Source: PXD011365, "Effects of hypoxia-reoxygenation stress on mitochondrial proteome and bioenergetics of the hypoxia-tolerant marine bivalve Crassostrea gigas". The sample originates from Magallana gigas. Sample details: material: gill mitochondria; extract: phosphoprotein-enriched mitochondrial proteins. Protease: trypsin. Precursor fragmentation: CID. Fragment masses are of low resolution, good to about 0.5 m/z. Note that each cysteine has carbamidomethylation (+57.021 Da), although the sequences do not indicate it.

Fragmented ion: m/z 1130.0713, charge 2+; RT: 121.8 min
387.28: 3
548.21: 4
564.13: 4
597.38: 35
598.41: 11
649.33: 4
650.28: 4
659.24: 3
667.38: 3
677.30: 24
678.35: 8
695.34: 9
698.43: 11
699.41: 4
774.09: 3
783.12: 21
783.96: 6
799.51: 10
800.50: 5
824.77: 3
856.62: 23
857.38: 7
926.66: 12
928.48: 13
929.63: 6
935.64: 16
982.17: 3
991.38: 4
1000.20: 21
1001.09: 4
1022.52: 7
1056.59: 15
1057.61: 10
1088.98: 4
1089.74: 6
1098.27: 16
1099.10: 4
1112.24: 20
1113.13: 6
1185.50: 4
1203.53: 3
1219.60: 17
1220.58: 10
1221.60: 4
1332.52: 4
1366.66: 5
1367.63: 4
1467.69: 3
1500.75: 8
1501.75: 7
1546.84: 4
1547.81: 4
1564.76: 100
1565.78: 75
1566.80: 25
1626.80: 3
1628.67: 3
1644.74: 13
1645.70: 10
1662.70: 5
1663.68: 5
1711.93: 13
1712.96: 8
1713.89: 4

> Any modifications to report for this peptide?
Yes; oxidation on M9.

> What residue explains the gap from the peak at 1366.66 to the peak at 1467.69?
A residue mass of 101.05, that of threonine (T), matches the observed gap of 101.03.

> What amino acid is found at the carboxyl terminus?
R, that is, arginine.

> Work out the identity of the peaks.
y3 387.28
y5 597.38
y6 698.43
y7 799.51
y8 928.48
y9 1056.59
y10 1219.60
y11 1366.66
y12 1467.69
y13 1564.76
y13++ 783.12
y14 1711.93
y14++ 856.62
y16++ 935.64
y17++ 1000.20
b5 548.21
b6 695.34
b10 1203.53
b14 1662.70
y13-H2O 1546.84
y16-H2O++ 926.66
b6-H2O 677.30
b9-H2O 1022.52
b10-H2O 1185.50
b14-H2O 1644.74
a6 667.38
y5 M+1 598.41
b6-H2O M+1 678.35
y6 M+1 699.41
y7 M+1 800.50
y8 M+1 929.63
y9 M+1 1057.61
y10 M+1 1220.58
y11 M+1 1367.63
y13 M+1 1565.78
b14 M+1 1663.68
y14 M+1 1712.96

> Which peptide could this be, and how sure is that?
FLEGTFPTM(ox)YQETTPIVIR
Reliability: very high

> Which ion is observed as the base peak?
You are looking at y13 at m/z 1564.76, which corresponds to the last 13 residues (PTMYQETTPIVIR), charge 1+.